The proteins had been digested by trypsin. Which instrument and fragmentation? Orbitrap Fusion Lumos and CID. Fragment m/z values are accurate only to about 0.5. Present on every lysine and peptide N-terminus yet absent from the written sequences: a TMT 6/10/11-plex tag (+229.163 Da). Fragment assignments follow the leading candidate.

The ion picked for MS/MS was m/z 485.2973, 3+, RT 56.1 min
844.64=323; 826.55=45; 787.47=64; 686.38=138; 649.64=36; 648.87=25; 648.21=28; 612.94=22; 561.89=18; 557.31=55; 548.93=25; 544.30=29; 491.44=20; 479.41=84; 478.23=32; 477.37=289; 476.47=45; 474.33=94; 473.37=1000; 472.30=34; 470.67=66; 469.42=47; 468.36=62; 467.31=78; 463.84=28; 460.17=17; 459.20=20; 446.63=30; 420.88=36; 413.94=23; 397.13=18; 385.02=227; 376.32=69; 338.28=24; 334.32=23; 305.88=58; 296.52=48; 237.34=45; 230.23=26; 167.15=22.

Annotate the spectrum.
334.32 = y4(2+), 376.32 = y1, 385.02 = y5(2+), 473.37 = y2, 474.33 = y2 13C, 479.41 = precursor-18(3+), 491.44 = b7(2+), 557.31 = b3, 686.38 = b4, 787.47 = b5, 826.55 = b6-18, 844.64 = b6

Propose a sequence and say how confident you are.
{"TLIETGHPK": "very high"}

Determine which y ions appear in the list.
y1, y2, y4 and y5.

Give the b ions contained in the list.
b3, b4, b5, b6 and b7.

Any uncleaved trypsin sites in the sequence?
No missed sites.

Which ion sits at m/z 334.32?
m/z: 334.32 | Ion: y4(2+) | Description: the last 4 residues (GHPK), charge 2+